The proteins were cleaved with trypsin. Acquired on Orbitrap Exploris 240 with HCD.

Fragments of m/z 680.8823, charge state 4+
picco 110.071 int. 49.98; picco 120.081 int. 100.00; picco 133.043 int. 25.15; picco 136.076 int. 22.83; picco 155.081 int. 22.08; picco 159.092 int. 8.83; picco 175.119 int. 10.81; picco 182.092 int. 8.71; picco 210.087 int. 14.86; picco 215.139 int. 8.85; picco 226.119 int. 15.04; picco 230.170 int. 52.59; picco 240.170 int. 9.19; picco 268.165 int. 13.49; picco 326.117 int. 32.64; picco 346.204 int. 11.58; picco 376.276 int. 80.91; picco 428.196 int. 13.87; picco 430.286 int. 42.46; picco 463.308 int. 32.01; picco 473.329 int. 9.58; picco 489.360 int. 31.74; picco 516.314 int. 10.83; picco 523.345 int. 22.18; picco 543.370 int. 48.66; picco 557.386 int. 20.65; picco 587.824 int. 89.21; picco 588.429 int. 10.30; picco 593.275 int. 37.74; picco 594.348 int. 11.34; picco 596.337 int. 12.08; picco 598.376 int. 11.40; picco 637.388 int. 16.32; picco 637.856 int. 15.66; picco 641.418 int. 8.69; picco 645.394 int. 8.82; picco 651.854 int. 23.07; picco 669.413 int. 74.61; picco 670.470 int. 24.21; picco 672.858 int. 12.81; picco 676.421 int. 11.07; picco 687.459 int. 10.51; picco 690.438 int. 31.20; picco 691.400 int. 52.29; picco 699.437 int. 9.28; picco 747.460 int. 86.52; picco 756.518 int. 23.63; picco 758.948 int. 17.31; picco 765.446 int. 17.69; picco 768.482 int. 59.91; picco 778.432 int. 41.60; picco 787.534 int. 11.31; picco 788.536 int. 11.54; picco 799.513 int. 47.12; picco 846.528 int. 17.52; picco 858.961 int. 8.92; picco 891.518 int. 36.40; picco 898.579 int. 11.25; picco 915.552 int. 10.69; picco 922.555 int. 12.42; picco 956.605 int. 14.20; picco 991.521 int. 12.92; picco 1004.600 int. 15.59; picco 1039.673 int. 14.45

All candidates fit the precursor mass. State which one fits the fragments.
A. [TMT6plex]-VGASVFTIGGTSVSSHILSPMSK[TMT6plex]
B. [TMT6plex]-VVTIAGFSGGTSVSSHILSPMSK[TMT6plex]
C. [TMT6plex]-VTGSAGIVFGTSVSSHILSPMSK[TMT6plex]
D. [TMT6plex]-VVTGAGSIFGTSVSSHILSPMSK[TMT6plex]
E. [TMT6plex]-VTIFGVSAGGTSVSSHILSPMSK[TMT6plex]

E - [TMT6plex]-VTIFGVSAGGTSVSSHILSPMSK[TMT6plex]. Matched fragment ions of the b and y series: 9 for A, 9 for B, 10 for C, 9 for D and 14 for E.

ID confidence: 99%
Marked peaks: 376.276 [y1]; 463.308 [y2]; 594.348 [y3]; 691.400 [y4]; 346.204 [y4²⁺]; 778.432 [y5]; 891.518 [y6]; 430.286 [b2]; 543.370 [b3]; 690.438 [b4]; 747.460 [b5]; 846.528 [b6]; 1004.600 [b8]; 858.961 [b16²⁺]; 915.552 [b7-H2O]; 215.139 [internal TI]; 110.071 [Imm-H]; 120.081 [Imm-F]; 230.170 [cleaved tag]
Probable second peptide in the scan: [TMT6plex]-LTLLEVGC[Carbamidomethyl]GTGANFK[TMT6plex]/3 at m/z 680.05, with 523.345 [y2]; 557.386 [b3]; 637.388 [y3]; 670.470 [b4]; 765.446 [y5]; 799.513 [b5]; 898.579 [b6]